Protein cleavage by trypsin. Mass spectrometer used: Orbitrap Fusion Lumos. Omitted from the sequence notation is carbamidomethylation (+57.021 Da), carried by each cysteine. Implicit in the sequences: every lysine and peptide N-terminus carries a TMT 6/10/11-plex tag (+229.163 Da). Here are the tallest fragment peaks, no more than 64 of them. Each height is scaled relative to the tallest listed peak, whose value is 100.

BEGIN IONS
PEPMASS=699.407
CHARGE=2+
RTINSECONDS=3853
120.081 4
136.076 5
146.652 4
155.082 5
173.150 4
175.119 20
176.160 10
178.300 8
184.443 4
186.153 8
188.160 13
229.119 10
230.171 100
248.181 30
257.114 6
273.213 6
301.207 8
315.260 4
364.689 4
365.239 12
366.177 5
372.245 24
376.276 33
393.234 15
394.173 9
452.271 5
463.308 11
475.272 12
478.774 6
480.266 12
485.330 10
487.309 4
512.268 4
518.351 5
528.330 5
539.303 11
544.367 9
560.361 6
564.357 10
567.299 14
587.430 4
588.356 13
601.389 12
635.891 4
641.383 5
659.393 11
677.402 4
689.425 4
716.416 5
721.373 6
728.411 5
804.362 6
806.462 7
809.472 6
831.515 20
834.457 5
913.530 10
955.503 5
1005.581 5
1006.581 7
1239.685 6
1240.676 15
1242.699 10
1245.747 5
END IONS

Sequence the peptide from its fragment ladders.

At charge 2+, a precursor m/z of 699.407 gives a neutral mass of 1396.799 Da.

The y-ion series, read from the C-terminus, with a start of 19.018 (water plus a proton):
y1 376.276: +357.258 = K(+229.16)
y2 463.308: +87.032 = S
y3 564.357: +101.049 = T
y? 831.515: +267.158 = a gap of unknown composition
y? 1005.581: +174.066 = possibly S + S
From the last y ion up to MH+: 392.23 = Y with the terminal +229.16

b series, read from the N-terminus, beginning at a proton (1.007):
b1 393.234: +392.227 = Y with the terminal +229.16
b2 480.266: +87.032 = S
b3 567.299: +87.033 = S
b5 721.373: +154.074 = a gap that fits G + P (order open)
b6 834.457: +113.084 = L/I
From the final b ion to the whole peptide (MH+ minus water): 545.34 = a gap of unknown composition

Combined: YSS(154.074 Da)LTSK. These steps give only the mass of each gap. I and L are not distinguished.

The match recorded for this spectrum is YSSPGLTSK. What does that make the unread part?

154.074: PG, 154.074 by calculation
Whole peptide: calculated 1396.797 Da, measured 1396.799.

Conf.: confident
Peak identities: 136.076 imm Y, 230.171 cleaved tag, 365.239 a1, 376.276 y1, 393.234 b1, 452.271 a2, 463.308 y2, 480.266 b2, 539.303 a3, 564.357 y3, 567.299 b3, 721.373 b5, 806.462 a6, 831.515 y6, 834.457 b6, 1005.581 y8
Probable co-eluting peptide: STGLQYAAK (2+, m/z 698.92): 475.272 b3, 518.351 y3, 588.356 b4, 716.416 b5, 809.472 y5